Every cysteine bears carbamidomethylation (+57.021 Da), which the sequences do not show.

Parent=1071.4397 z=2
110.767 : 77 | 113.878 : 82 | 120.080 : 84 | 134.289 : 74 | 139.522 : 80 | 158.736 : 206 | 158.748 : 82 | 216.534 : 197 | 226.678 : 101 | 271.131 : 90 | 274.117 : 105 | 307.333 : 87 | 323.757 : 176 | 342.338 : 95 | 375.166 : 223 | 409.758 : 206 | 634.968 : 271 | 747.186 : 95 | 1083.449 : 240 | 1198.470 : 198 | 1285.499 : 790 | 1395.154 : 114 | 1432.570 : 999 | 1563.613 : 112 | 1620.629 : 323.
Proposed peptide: SWTFGMFSDSESTGGSSESR
Probability correct: 0.90
Formula: C89H128N24O36S | Theoretical neutral mass: 2140.8644 Da | Intensity explained: 60% | Cleavages seen: 8 of 19 | Protein match: Rho GTPase-activating protein 29 (ARHGAP29, Q52LW3) | Position in protein: 532-551 | Observed mass: 2140.865 Da | Residues the ladder does not order: S1-W2, S10-R20
Explained peaks:
120.080 immonium F
274.117 b2
375.166 b3
1083.449 y11
1198.470 y12
1285.499 y13
1432.570 y14
1563.613 y15
1620.629 y16

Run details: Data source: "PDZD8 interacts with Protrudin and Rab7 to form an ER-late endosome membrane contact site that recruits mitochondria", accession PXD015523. The origin of the sample is Homo sapiens. Conditions of this sample: strain: HCT116; material: cells; treatment: DSP crosslinking; extract: immunoprecipitation, on-bead tryptic digest. The digesting enzyme was trypsin. Spectra from Q Exactive Plus. The peak lists were processed by MaxQuant, which moves fragments of known charge to their 1+ m/z.